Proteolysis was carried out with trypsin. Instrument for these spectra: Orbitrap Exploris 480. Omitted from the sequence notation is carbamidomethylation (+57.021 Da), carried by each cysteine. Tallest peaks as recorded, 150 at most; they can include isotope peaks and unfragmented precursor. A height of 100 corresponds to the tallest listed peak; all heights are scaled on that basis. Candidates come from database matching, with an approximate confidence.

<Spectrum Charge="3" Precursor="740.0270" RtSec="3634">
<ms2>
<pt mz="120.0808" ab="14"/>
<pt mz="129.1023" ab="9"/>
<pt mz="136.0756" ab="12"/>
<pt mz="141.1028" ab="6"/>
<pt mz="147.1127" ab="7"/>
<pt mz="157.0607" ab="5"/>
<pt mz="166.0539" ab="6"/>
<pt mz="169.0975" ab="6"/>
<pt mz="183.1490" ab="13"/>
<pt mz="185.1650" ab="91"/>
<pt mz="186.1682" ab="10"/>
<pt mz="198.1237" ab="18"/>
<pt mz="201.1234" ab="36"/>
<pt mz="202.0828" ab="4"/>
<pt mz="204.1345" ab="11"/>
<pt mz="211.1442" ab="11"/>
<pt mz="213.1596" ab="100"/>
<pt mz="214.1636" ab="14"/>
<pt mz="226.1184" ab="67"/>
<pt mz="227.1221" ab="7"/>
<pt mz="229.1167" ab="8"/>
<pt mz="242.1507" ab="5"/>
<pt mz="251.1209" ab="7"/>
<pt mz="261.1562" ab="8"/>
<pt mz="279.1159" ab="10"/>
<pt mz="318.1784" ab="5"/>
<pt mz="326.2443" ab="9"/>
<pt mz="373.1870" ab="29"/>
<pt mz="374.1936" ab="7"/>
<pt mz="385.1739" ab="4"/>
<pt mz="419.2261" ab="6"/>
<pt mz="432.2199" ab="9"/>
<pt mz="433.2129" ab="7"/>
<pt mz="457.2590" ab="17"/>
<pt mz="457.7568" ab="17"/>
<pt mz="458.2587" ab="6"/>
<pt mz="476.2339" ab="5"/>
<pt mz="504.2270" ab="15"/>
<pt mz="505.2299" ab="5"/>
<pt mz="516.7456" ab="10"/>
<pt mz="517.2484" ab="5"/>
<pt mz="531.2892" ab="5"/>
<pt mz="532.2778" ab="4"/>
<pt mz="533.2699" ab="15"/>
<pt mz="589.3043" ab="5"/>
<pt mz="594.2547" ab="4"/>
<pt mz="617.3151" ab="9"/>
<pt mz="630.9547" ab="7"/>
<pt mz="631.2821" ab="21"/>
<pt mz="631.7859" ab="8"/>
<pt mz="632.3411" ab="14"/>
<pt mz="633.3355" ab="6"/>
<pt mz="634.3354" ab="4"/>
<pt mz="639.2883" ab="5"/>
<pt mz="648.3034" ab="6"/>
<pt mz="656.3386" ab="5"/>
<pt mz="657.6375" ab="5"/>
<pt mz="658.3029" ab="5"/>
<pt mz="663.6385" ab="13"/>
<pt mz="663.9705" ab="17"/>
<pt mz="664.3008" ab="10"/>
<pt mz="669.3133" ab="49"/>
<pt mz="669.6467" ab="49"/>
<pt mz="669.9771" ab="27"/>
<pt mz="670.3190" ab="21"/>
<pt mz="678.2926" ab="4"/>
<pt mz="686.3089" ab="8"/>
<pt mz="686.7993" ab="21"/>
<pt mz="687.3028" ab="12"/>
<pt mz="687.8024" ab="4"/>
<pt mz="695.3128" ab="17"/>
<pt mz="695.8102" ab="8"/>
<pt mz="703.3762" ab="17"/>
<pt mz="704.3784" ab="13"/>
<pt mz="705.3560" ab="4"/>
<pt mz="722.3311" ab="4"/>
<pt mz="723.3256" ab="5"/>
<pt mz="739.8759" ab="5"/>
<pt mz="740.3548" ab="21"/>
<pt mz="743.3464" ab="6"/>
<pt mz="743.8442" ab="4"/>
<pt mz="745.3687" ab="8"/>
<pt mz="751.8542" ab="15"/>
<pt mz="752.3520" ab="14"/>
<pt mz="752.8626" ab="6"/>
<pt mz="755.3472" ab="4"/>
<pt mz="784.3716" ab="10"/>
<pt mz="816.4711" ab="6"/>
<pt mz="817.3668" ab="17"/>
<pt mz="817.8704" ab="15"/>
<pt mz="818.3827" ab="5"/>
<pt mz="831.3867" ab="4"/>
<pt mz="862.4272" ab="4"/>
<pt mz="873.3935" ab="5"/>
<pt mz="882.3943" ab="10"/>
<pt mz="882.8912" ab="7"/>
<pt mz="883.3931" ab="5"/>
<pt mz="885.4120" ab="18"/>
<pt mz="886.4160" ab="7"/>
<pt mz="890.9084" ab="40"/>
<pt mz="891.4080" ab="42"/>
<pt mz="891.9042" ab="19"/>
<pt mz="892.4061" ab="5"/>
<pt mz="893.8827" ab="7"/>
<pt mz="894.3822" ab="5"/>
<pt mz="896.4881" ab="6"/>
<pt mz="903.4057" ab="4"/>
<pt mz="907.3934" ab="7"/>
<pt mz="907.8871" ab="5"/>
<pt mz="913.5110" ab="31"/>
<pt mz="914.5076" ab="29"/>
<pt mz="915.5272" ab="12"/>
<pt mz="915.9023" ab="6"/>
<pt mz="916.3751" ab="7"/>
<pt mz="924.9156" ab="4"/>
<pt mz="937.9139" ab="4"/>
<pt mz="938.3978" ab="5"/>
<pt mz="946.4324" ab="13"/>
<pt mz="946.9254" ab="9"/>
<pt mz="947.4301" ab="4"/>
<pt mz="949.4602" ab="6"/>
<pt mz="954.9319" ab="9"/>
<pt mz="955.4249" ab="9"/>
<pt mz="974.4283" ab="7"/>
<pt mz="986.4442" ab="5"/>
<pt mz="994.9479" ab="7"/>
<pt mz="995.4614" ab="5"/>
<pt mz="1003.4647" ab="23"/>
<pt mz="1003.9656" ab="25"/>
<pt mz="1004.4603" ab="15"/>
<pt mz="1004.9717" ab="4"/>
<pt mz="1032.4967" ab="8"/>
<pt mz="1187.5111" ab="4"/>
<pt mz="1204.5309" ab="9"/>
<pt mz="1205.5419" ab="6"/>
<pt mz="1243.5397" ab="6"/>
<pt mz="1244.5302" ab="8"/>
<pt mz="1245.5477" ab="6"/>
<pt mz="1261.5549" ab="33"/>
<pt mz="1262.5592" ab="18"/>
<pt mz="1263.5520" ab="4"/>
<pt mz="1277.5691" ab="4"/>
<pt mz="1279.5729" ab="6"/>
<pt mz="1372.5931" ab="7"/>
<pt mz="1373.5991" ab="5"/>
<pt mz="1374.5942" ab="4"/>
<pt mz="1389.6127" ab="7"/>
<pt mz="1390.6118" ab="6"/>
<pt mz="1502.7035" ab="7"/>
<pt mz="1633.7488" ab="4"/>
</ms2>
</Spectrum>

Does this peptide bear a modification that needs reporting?
No modification to report.

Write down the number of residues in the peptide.
Residue count: 21.

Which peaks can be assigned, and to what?
147.1127 is y1 +K; 204.1345 is y2 +G; 261.1562 is y3 +G; 419.2261 is y5 +GT; 533.2699 is y6 +N; 784.3716 is y8 +NH; 885.4120 is y9 +T; 1032.4967 is y10 +F; 516.7456 is y10++; 1204.5309 is y12 +GD; 1261.5549 is y13 +G; 631.2821 is y13++; 1389.6127 is y14 +Q; 695.3128 is y14++; 1502.7035 is y15 +L; 751.8542 is y15++; 1633.7488 is y16 +M; 817.3668 is y16++; 890.9084 is y17++ +F; 954.9319 is y18++ +Q; 1003.4647 is y19++ +P; 669.3133 is y19+++; 213.1596 is b2 +VI; 129.1023 is y1-H2O; 1187.5111 is y12-NH3; 594.2547 is y12-NH3++; 1243.5397 is y13-H2O; 1244.5302 is y13-NH3; 1372.5931 is y14-NH3; 686.3089 is y14-H2O++; 686.7993 is y14-NH3++; 743.3464 is y15-NH3++; 882.3943 is y17-NH3++; 946.4324 is y18-NH3++; 994.9479 is y19-NH3++; 185.1650 is a2; 183.1490 is int. IP-CO; 198.1237 is int. PQ-CO; 211.1442 is int. IP; 226.1184 is int. PQ; 242.1507 is int. LQ; 251.1209 is int. FM-CO; 279.1159 is int. FM; 373.1870 is int. PQF; 504.2270 is int. PQFM; 617.3151 is int. PQFML; 745.3687 is int. PQFMLQ; 120.0808 is imm(F); 186.1682 is a2 M+1; 214.1636 is b2 M+1; 227.1221 is int. PQ M+1; 374.1936 is int. PQF M+1; 505.2299 is int. PQFM M+1; 517.2484 is y10++ M+1; 631.7859 is y13++ M+1; 669.6467 is y19+++ M+1; 669.9771 is y19+++ M+2; 687.3028 is y14-NH3++ M+1; 687.8024 is y14-NH3++ M+2; 695.8102 is y14++ M+1; 743.8442 is y15-NH3++ M+1; 752.3520 is y15++ M+1; 817.8704 is y16++ M+1; 882.8912 is y17-NH3++ M+1; 883.3931 is y17-NH3++ M+2; 886.4160 is y9 M+1; 891.4080 is y17++ M+1; 891.9042 is y17++ M+2; 892.4061 is y17++ M+3; 955.4249 is y18++ M+1; 1003.9656 is y19++ M+1; 1004.4603 is y19++ M+2; 1205.5419 is y12 M+1; 1262.5592 is y13 M+1; 1263.5520 is y13 M+2; 1373.5991 is y14-NH3 M+1; 1374.5942 is y14-NH3 M+2; 1390.6118 is y14 M+1

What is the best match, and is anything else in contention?
VIPQFMLQGGDFTNHNGTGGK
Match probability: 0.99